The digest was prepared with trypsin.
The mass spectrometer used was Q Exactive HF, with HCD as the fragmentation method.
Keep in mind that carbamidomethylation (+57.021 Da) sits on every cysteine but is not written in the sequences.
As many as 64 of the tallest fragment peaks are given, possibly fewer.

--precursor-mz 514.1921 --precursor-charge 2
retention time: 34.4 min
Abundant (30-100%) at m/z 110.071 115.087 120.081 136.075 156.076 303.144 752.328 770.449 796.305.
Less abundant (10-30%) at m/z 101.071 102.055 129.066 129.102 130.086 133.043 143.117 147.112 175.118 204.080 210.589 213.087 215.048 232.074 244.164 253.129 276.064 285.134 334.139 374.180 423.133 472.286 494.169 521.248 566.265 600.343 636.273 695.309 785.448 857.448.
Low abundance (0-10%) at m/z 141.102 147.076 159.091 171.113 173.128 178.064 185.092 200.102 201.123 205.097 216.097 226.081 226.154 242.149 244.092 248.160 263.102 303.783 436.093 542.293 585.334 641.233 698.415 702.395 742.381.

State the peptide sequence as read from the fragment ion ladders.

The neutral mass of the precursor (m/z 514.1921, 2+) is 1026.370 Da.

Stepping through the y ions from the C-terminus, beginning from water plus a proton (19.018):
y1 156.076: +137.058 = H
y2 303.144: +147.068 = F
y3 374.180: +71.036 = A
y4 521.248: +147.068 = F
y5 636.273: +115.025 = D
y6 796.305: +160.032 = C(+57.02)
Step from the final y ion to the whole peptide (MH+): 231.07 = a gap that could be A + C(+57.02)

The steps fix <231.07>CDFAFH, where a mass stands for residues that they leave open.

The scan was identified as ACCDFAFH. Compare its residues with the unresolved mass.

231.07: AC[+57.0215], 231.068 by calculation
Calculated mass 1026.369 Da; observed 1026.370 Da.

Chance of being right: 99%
Explained peaks: 156.076: y1, 303.144: y2, 374.180: y3, 521.248: y4, 636.273: y5, 796.305: y6, 232.074: b2, 285.134: y2-H2O, 204.080: a2, 334.139: int(DFA), 423.133: int(CDF), 436.093: int(CCD), 494.169: int(CDFA), 110.071: Imm-H, 120.081: Imm-F, 133.043: Imm-C(cam)